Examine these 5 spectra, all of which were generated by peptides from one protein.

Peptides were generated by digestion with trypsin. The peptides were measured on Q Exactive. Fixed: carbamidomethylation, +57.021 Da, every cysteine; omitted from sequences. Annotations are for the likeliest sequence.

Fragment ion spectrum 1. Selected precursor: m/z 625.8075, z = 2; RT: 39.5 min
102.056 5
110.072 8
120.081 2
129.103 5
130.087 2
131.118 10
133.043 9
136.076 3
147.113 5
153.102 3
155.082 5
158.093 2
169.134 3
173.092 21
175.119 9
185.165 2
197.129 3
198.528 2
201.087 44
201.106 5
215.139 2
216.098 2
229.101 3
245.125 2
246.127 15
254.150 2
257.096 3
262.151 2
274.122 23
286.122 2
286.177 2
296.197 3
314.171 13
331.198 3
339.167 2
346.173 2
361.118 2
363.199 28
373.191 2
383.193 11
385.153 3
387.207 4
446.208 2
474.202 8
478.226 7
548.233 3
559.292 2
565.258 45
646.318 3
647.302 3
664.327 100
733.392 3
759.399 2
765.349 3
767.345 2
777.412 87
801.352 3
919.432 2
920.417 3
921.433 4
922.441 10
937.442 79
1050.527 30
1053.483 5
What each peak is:
102.056,imm(E)
133.043,imm(C(cam))
158.093,y1-17
173.092,a2
175.119,y1
201.087,b2
245.125,y2-17
246.127,int LC-28
262.151,y2
274.122,int LC
286.177,a3
314.171,b3
346.173,y3-17
363.199,y3
373.191,int CIV
387.207,int LCI
446.208,a4
474.202,b4
478.226,y4
548.233,y5-17
565.258,y5
646.318,y6-18
647.302,y6-17
664.327,y6
759.399,y7-18
777.412,y7
919.432,y8-18
920.417,y8-17
937.442,y8
1050.527,y9
Likeliest peptide: AELCIVSDTSR
Conf.: almost certain

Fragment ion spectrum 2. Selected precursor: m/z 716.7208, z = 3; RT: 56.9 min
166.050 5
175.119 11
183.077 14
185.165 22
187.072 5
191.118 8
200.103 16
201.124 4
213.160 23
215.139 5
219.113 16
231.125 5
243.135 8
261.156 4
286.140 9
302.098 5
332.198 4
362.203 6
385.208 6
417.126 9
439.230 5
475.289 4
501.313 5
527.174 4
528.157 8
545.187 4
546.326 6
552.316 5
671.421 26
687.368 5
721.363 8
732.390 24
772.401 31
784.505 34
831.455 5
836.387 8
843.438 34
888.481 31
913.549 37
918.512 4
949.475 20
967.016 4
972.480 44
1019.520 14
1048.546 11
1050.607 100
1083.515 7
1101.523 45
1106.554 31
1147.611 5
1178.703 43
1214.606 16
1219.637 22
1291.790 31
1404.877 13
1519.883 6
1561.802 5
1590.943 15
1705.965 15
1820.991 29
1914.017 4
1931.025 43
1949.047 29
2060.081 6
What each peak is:
175.119,y1
183.077,b2-17
187.072,int DA
200.103,b2
215.139,int EL-28
243.135,int EL
302.098,int DDA
417.126,int DDAD
501.313,y4
671.421,y6
784.505,y7
913.549,y8
1050.607,y9
1178.703,y10
1291.790,y11
1404.877,y12
1590.943,y14
1705.965,y15
1820.991,y16
1931.025,y17-18
1949.047,y17
2060.081,y18-17
Likeliest peptide: AQQDDADILKHELGINLVR
Conf.: almost certain
Likely co-fragmented peptide: IVLSMGVGEALTNK, 2+, precursor 716.40. Ions: b2 213.160, y2 261.156, y3 362.203, y4 475.289, y5 546.326, y7 732.390, y8 831.455, y9 888.481, y10 1019.520, y11 1106.554, y12 1219.637

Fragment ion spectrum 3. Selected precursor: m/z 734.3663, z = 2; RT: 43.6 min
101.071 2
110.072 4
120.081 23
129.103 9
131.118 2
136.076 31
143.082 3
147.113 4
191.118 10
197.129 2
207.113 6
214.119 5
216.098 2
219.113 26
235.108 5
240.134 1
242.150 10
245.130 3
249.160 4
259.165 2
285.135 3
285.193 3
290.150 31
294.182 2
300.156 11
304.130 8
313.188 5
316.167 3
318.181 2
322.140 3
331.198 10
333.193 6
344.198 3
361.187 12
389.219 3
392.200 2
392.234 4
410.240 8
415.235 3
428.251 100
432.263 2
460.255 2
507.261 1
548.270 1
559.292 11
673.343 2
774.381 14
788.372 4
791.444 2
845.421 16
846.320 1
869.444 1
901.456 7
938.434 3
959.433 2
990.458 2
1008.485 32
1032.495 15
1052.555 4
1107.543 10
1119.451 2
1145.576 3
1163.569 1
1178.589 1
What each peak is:
101.071,imm(Q)
120.081,imm(F)
129.103,y1-18
136.076,imm(Y)
143.082,int AA
147.113,y1
191.118,a2
207.113,int YA-28
214.119,int AAA
216.098,int SQ
219.113,b2
235.108,int YA
242.150,int AAV
290.150,b3
304.130,int YAS-18
313.188,y3-18
322.140,int YAS
331.198,y3
333.193,a4
361.187,b4
410.240,y4-18
428.251,y4
432.263,a5
460.255,b5
559.292,y5
774.381,y7
845.421,y8
1008.485,y9
1107.543,y10
1178.589,y11
Likeliest peptide: FAAAVYASQMPPSK
Conf.: highly likely

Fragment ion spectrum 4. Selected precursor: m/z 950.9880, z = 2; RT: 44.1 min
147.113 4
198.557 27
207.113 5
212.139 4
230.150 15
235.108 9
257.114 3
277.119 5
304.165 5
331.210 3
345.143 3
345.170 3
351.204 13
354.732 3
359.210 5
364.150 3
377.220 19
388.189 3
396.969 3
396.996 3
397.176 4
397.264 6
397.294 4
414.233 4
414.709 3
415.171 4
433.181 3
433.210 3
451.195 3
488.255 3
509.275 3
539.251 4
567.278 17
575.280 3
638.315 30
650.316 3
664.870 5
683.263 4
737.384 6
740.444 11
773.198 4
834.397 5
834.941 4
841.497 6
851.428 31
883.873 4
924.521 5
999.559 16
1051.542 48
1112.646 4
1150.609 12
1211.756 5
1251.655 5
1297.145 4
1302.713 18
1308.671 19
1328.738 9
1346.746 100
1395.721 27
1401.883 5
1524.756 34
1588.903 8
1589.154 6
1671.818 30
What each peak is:
147.113,y1
212.139,b2-18
230.150,b2
277.119,int FE
345.143,int ASEG
351.204,y3
359.210,b3-18
364.150,int FES
377.220,b3
414.233,int VTVN
488.255,b4-18
567.278,y5
575.280,b5-18
638.315,y6
650.316,b6
737.384,y7
834.397,y8-17
851.428,y8
1051.542,y10
1150.609,y11
1251.655,y12
1308.671,y13
1395.721,y14
1524.756,y15
1671.818,y16
Likeliest peptide: TKFESGTVTVNVASEGFK
Conf.: almost certain

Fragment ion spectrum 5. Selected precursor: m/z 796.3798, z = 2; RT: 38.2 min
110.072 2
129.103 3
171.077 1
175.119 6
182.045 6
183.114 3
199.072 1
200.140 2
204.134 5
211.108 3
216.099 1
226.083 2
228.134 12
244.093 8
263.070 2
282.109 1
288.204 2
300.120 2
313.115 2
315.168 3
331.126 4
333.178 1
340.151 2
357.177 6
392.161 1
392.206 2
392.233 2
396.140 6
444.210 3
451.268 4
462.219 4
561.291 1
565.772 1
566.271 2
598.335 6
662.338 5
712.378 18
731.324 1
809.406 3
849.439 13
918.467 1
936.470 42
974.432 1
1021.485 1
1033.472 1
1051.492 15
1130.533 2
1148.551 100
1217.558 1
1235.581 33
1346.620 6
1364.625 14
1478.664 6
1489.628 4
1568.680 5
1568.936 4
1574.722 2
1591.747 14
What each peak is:
110.072,imm(H)
175.119,y1
200.140,a2
211.108,b2-17
216.099,int NE-28
226.083,int NE-18
228.134,b2
244.093,int NE
282.109,int SPD-18
288.204,y2
300.120,int SPD
313.115,int NES-18
331.126,int NES
340.151,b3-17
357.177,b3
444.210,b4
451.268,y3
565.772,y9-18(2+)
566.271,y9-17(2+)
598.335,y4
712.378,y5
731.324,y12-17(2+)
849.439,y6
918.467,y7-18
936.470,y7
1051.492,y8
1130.533,y9-18
1148.551,y9
1235.581,y10
1346.620,y11-18
1364.625,y11
1478.664,y12
1591.747,prec
Likeliest peptide: INESPDSHNFYLR
Conf.: almost certain
Likely co-fragmented peptide: DM[+15.9949]QDM[+15.9949]EFTVEEGK, 2+, precursor 795.82. Ions: y2 204.134, b2 263.070, y3 333.178, y4 462.219, y5 561.291, y6 662.338, y7 809.406

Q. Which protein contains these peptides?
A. Beta-galactosidase (lacZ, A0A0B7GXG2, Treponema phagedenis).

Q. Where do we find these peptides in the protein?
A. AELCIVSDTSR (252-262), AQQDDADILKHELGINLVR (312-330), INESPDSHNFYLR (394-406), FAAAVYASQMPPSK (549-562), TKFESGTVTVNVASEGFK (729-746).

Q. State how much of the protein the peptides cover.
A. Coverage: 75 of 755 residues, 10%.